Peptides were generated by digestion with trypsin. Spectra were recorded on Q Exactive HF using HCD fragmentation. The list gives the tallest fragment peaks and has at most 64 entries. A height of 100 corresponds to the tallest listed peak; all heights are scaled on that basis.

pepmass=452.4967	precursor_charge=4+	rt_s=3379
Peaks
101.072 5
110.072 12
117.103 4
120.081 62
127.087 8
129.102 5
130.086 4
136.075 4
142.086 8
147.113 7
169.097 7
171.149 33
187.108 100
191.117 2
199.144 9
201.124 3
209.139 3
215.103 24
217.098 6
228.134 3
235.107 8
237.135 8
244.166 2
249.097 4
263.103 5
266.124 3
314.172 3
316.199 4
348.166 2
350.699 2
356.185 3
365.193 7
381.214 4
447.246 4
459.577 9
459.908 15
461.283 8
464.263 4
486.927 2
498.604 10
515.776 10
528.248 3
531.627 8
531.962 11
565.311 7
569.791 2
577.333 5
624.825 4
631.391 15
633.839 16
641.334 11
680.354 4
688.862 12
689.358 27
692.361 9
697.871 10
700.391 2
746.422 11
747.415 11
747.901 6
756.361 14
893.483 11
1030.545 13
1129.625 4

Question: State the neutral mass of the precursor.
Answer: It comes to 1805.958 Da, via (m/z − 1.00728) × 4.

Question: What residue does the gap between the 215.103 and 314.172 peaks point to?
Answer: The residue mass of valine (V) is 99.068, which matches the gap of 99.069.

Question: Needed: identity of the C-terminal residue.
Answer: It is lysine (K).

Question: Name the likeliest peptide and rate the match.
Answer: DVVVQHVHFDGLGRTK (prob. 99%)

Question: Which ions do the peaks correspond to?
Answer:
Imm-Q 101.072
Imm-H 110.072
Imm-F 120.081
y1-H2O 129.102
y1-NH3 130.086
y1 147.113
internal-VV-CO 171.149
a2 187.108
internal-VV 199.144
internal-HV-CO 209.139
b2 215.103
internal-VQ 228.134
internal-FD-CO 235.107
internal-HV 237.135
internal-FD 263.103
internal-QH 266.124
b3 314.172
y6(2+) 316.199
internal-VQH 365.193
y8(2+) 447.246
y4 461.283
internal-VVQH 464.263
y13(3+) 498.604
y9(2+) 515.776
y14(3+) 531.627
y14(3+) iso1 531.962
y10(2+) 565.311
y6 631.391
y11(2+) 633.839
y12-H2O(2+) 688.862
y12-NH3(2+) 689.358
y12(2+) 697.871
y7 746.422
y8 893.483
y9 1030.545
y10 1129.625

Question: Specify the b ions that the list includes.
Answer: b2 and b3.

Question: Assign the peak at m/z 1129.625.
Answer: Peak at m/z 1129.625, assigned y10: the last 10 residues (VHFDGLGRTK), charge 1+.